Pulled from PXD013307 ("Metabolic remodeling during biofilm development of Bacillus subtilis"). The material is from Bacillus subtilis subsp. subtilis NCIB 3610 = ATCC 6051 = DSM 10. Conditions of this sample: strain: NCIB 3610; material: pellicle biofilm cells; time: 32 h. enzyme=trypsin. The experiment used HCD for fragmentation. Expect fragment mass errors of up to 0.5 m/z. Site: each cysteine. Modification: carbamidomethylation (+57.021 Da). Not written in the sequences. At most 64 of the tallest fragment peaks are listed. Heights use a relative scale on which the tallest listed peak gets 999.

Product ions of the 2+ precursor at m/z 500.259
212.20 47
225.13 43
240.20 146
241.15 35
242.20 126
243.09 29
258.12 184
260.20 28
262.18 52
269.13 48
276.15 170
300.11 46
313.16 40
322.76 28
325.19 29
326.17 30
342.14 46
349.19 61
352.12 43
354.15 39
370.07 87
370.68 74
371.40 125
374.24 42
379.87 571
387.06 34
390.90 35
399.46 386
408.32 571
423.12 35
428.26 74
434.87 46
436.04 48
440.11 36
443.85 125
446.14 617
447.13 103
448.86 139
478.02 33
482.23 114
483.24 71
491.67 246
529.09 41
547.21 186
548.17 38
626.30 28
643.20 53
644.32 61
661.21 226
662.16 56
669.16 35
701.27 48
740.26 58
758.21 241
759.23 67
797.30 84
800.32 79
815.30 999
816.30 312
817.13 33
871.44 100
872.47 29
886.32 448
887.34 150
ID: LAGPNTPSDK (prob. 0.99)
Modifications: none
Matched intensity: 63%
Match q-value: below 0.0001
Species: Bacillus subtilis
Order not fixed by the main ion series: D9-K10
Peak labels: 262.18 [y2], 349.19 [y3], 446.14 [y4], 547.21 [y5], 661.21 [y6], 758.21 [y7], 379.87 [y7^2], 815.30 [y8], 408.32 [y8^2], 886.32 [y9], 443.85 [y9^2], 242.20 [b3], 529.09 [y5-H2O], 643.20 [y6-H2O], 740.26 [y7-H2O], 797.30 [y8-H2O], 436.04 [b5-NH3], 447.13 [y4 13C], 548.17 [y5 13C], 662.16 [y6 13C], 759.23 [y7 13C], 816.30 [y8 13C], 887.34 [y9 13C]